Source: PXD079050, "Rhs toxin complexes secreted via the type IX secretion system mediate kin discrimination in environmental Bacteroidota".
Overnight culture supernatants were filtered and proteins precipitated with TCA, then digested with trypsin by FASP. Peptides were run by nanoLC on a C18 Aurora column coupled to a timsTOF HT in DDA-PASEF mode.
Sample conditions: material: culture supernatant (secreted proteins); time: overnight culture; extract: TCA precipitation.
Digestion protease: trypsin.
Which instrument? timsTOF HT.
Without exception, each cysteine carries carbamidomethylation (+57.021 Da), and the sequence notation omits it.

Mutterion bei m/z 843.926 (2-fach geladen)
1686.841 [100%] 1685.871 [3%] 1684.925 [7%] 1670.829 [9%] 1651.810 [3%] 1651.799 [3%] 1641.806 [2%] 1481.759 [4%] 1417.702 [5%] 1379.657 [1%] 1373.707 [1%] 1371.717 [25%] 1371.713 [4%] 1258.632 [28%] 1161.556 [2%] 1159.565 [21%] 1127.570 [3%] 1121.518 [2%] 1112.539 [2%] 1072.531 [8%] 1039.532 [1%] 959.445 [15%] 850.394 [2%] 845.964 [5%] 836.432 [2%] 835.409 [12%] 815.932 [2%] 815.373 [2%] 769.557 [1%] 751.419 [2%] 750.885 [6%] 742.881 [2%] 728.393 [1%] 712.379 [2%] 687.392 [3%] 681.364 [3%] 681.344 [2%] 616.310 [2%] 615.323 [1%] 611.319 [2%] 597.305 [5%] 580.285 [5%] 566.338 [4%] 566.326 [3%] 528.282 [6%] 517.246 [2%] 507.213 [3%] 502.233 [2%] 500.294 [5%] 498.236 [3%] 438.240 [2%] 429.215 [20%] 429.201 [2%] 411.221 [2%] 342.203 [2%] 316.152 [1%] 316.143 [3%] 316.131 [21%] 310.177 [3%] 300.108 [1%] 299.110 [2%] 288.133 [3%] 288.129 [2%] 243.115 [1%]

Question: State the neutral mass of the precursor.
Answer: Evaluating 2 × (m/z − 1.00728) gives 1685.837 Da.

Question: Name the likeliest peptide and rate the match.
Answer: WEIVSIDYDKQYK (prob. 0.99)

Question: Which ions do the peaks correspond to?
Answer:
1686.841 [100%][prec] 1685.871 [3%][?] 1684.925 [7%][?] 1670.829 [9%][?] 1651.810 [3%][?] 1651.799 [3%][?] 1641.806 [2%][?] 1481.759 [4%][?] 1417.702 [5%][?] 1379.657 [1%][?] 1373.707 [1%][?] 1371.717 [25%][y11] 1371.713 [4%][?] 1258.632 [28%][y10] 1161.556 [2%][?] 1159.565 [21%][y9] 1127.570 [3%][?] 1121.518 [2%][b9] 1112.539 [2%][?] 1072.531 [8%][y8] 1039.532 [1%][?] 959.445 [15%][y7] 850.394 [2%][?] 845.964 [5%][?] 836.432 [2%][?] 835.409 [12%][prec-NH3++] 815.932 [2%][?] 815.373 [2%][?] 769.557 [1%][?] 751.419 [2%][?] 750.885 [6%][y12++] 742.881 [2%][?] 728.393 [1%][b6] 712.379 [2%][?] 687.392 [3%][?] 681.364 [3%][y5] 681.344 [2%][?] 616.310 [2%][b10-H2O++] 615.323 [1%][b5] 611.319 [2%][?] 597.305 [5%][b5-H2O] 580.285 [5%][y9++] 566.338 [4%][?] 566.326 [3%][y4] 528.282 [6%][b4] 517.246 [2%][?] 507.213 [3%][internal IDYD] 502.233 [2%][?] 500.294 [5%][?] 498.236 [3%][?] 438.240 [2%][y3] 429.215 [20%][b3] 429.201 [2%][?] 411.221 [2%][?] 342.203 [2%][internal EIV] 316.152 [1%][internal SID] 316.143 [3%][?] 316.131 [21%][b2] 310.177 [3%][y2] 300.108 [1%][?] 299.110 [2%][?] 288.133 [3%][a2] 288.129 [2%][?] 243.115 [1%][?]

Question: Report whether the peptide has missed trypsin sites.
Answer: 1; cleavage was missed after K10.

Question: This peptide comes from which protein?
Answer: Uncharacterized protein (D1632_14600, A0A3M7L867), residues 42 to 54.

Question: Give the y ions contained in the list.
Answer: y2, y3, y4, y5, y7, y8, y9, y10, y11 and y12.